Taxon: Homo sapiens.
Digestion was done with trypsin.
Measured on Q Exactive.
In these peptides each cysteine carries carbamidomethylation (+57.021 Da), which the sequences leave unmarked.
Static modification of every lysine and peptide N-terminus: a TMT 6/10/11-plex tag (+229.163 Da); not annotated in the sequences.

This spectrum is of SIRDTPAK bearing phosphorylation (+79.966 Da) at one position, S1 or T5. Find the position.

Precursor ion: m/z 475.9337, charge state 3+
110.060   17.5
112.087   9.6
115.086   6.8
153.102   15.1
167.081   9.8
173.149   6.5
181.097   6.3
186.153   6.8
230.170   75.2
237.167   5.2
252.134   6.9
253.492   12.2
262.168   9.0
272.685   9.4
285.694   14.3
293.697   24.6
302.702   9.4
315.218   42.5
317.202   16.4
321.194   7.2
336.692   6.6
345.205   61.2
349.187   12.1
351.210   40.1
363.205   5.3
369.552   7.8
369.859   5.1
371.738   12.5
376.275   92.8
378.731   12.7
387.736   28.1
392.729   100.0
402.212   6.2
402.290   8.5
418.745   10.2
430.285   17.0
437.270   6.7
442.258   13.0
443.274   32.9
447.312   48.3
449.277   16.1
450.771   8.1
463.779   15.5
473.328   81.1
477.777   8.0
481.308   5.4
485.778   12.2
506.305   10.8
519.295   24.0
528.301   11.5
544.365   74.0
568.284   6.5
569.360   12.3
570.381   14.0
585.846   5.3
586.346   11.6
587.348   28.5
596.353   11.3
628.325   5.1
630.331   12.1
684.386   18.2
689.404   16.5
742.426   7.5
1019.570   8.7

Take b3^2 at 293.697, b1 at 317.202 and b4^2 at 351.210: this evidence fits T5 and not S1. The site turns out to be T5: SIRDT[+79.9663]PAK.

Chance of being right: 99%
Assignments: b5-H3PO4^2 392.729; y1 376.275; whole tag 230.170; y3 544.365; y2 447.312; b4^2 351.210; p-H3PO4^3 443.274; b3^2 293.697; b4-NH3 684.386; b2 430.285; b1 317.202; b3-NH3 569.360; y7-H3PO4^2 506.305; imm. R-NH3 112.087; y3^2 272.685; a2 402.290; y5-H3PO4 742.426